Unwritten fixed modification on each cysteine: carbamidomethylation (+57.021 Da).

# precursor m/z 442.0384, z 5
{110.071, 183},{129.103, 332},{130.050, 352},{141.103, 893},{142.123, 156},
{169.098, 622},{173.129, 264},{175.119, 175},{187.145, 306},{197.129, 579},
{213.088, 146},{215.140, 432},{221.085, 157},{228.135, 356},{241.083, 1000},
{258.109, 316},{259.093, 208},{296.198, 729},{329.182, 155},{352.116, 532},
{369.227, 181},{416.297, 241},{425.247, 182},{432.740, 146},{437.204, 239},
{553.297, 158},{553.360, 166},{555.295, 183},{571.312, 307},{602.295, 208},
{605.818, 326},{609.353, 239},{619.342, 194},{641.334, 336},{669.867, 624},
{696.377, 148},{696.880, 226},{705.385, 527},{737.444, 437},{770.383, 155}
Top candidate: LTVQEEPATTNREPSHIRK, probability 0.90
Calculated monoisotopic mass: 2205.1502 Da; Error: +2.5 ppm; Bonds covered: 8 of 18; Protein match: Glutathione S-transferase C-terminal domain-containing protein (GSTCD, Q8NEC7); Location: 246-264; Species: Homo sapiens; Neutral mass: 2205.156 Da; Order not fixed by the main ion series: L1-T2, V3-E5, E6-P7, T10-E13, P14-S15, I17-K19
Annotation:
{110.071, 183} "H immonium",{129.103, 332} "y1-H2O",{130.050, 352} "?",{141.103, 893} "int PA-CO",{142.123, 156} "?",
{169.098, 622} "int PA",{173.129, 264} "?",{175.119, 175} "?",{187.145, 306} "a2",{197.129, 579} "b2-H2O",
{213.088, 146} "?",{215.140, 432} "b2",{221.085, 157} "?",{228.135, 356} "int VQ",{241.083, 1000} "int EE-H2O",
{258.109, 316} "int QE",{259.093, 208} "int EE",{296.198, 729} "b3-H2O",{329.182, 155} "int TVQ",{352.116, 532} "?",
{369.227, 181} "y6²⁺",{416.297, 241} "y3",{425.247, 182} "?",{432.740, 146} "?",{437.204, 239} "?",
{553.297, 158} "b5-H2O",{553.360, 166} "y4",{555.295, 183} "?",{571.312, 307} "b5",{602.295, 208} "?",
{605.818, 326} "?",{609.353, 239} "?",{619.342, 194} "y10²⁺",{641.334, 336} "int PATTNR",{669.867, 624} "y11²⁺",
{696.377, 148} "y12-H2O²⁺",{696.880, 226} "y12-NH3²⁺",{705.385, 527} "y12²⁺",{737.444, 437} "y6",{770.383, 155} "?"

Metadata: Organism: Homo sapiens. The protein sample was treated with trypsin for digestion. Which fragmentation method? HCD.